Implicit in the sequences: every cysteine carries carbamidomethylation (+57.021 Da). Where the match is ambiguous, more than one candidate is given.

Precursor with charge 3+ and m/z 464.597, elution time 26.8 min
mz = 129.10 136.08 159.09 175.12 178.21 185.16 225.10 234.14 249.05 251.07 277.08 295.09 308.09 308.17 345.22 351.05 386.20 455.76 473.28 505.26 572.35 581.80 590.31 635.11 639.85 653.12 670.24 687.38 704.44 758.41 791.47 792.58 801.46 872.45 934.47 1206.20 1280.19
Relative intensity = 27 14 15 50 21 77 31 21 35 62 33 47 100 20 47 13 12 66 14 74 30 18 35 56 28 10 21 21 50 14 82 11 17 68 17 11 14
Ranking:
1. IVGLHNADNIVAR (prob. 99%)
Mods: none | Elemental formula: C60H102N20O18 | Calculated mass: 1390.7681 Da | Bonds covered: 10 of 12 | Protein: Pre-mycofactocin glycosyltransferase (mftF, A0QSC1) | Observed mass: 1390.769 Da | Residues the ladder does not order: G3-L4, V11-A12
Assigned peaks:
175.12 → y1
345.22 → y3
572.35 → y5
687.38 → y6
758.41 → y7
872.45 → y8
505.26 → y9^2
590.31 → y11^2
639.85 → y12^2
934.47 → b9
581.80 → y11-17^2
185.16 → a2
308.17 → int GLH

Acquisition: The analysed material came from Mycolicibacterium smegmatis. Conditions of this sample: material: cells; genotype: CarD-FLAG; treatment: anhydrotetracycline induction; dose: 1 ng/mL anhydrotetracycline; time: stationary phase (24 h); medium: Middlebrook 7H9 with 0.2% glycerol and 0.05% Tween 80; extract: anti-FLAG immunoprecipitation eluate. Digested with trypsin. Fragment spectra were generated by HCD and measured on Orbitrap Fusion Lumos.